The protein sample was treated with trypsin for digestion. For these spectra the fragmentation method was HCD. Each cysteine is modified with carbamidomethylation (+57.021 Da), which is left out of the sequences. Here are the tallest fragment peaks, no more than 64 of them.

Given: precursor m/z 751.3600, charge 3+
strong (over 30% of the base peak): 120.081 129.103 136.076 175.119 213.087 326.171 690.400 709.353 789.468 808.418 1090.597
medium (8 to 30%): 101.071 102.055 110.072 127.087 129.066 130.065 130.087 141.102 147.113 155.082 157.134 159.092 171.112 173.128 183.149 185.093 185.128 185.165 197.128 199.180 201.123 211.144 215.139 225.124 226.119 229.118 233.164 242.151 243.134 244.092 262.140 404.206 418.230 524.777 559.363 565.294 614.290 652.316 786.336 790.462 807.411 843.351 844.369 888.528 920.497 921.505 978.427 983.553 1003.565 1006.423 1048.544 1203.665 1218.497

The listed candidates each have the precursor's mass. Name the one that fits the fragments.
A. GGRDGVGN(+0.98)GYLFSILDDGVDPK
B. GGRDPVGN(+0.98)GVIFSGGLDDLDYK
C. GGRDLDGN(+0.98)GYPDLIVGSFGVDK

Choice C, GGRDLDGN(+0.98)GYPDLIVGSFGVDK. Matching b and y ions: 1 for A, 1 for B and 12 for C.

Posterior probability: 90%
Ion assignments:
m/z 147.113: y(1)
m/z 262.140: y(2)
m/z 418.230: y(4)
m/z 565.294: y(5)
m/z 709.353: y(7)
m/z 808.418: y(8)
m/z 921.505: y(9)
m/z 614.290: b(6)
m/z 786.336: b(8)
m/z 843.351: b(9)
m/z 1006.423: b(10)
m/z 1218.497: b(12)
m/z 129.103: y(1)-H2O
m/z 130.087: y(1)-NH3
m/z 978.427: a(10)
m/z 326.171: int(PDL)
m/z 120.081: imm(F)
m/z 136.076: imm(Y)